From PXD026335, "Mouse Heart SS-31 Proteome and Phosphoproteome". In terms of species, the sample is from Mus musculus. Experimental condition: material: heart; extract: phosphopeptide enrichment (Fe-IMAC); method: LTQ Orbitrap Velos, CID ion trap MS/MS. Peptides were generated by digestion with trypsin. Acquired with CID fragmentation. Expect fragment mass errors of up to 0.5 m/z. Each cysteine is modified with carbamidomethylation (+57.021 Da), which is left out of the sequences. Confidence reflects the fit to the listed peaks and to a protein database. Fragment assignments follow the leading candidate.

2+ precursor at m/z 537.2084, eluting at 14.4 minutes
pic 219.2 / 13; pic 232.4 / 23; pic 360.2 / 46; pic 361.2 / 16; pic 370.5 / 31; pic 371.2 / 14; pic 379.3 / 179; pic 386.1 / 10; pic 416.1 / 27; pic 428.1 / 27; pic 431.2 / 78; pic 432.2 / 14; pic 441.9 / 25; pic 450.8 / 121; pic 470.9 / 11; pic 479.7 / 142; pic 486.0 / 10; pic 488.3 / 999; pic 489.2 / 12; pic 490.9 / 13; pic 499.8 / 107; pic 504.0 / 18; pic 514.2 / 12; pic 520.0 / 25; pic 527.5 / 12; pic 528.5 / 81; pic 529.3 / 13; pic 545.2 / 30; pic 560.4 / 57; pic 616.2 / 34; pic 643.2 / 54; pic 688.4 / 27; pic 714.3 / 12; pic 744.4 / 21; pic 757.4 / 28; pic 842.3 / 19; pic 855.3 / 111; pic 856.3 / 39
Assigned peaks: 232.4 y2 +RG | 360.2 y3 +Q | 431.2 y4 +A | 560.4 y5 +E | 688.4 y6 +Q | 855.3 y7 +S[Phospho] | 643.2 b5 | 842.3 b7 +AQ | 499.8 b8++ +R | 757.4 y7-H3PO4 | 379.3 y7-H3PO4++ | 416.1 b4-H3PO4 | 545.2 b5-H3PO4 | 616.2 b6-H3PO4 | 744.4 b7-H3PO4 | 450.8 b8-H3PO4++ | 488.3 precursor-H3PO4++ | 528.5 precursor-H2O++ | 432.2 y4 M+1 | 856.3 y7 M+1
Top candidate: SMS[Phospho]QEAQRG
How sure: 99%
Could also be: none
Monoisotopic mass: 1072.4009 Da; Share of listed intensity explained: 83%; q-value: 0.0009; Measured neutral mass: 1072.402 Da